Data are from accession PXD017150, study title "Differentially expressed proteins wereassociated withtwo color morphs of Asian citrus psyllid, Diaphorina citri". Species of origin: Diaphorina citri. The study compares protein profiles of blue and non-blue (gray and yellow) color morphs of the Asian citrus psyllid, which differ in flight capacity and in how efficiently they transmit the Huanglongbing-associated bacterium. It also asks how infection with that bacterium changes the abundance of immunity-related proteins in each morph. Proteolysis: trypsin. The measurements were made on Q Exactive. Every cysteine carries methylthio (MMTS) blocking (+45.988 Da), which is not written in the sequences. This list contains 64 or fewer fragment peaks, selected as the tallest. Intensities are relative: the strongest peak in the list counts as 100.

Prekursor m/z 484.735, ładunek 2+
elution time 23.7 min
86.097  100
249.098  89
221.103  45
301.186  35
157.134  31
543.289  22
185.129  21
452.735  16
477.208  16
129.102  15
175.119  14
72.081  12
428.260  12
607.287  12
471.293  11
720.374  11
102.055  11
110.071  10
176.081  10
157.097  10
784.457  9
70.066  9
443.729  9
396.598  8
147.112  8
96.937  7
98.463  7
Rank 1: [-17.0265]-QHLDM[+15.9949]IGR [confident]
PTMs: cyclisation to pyroglutamate on the N-terminus and oxidation on M5 | Formula: C40H65N13O13S | Explained intensity: 62% | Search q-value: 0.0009 | Protein match: Uncharacterized protein LOC103524647 isoform X1 (LOC103524647, A0A1S3DUM4) | Location: 5-12 | Measured neutral mass: 967.455 Da | Order not shown by the fragments: Q1-H2, M5-G7
Peak labels: 86.097 = immonium L/I, 249.098 = b2, 221.103 = a2, 543.289 = y5-CH4SO, 452.735 = precursor-CH4SO++, 477.208 = b4, 175.119 = y1, 428.260 = y4-CH4SO, 607.287 = y5, 720.374 = y6, 110.071 = immonium H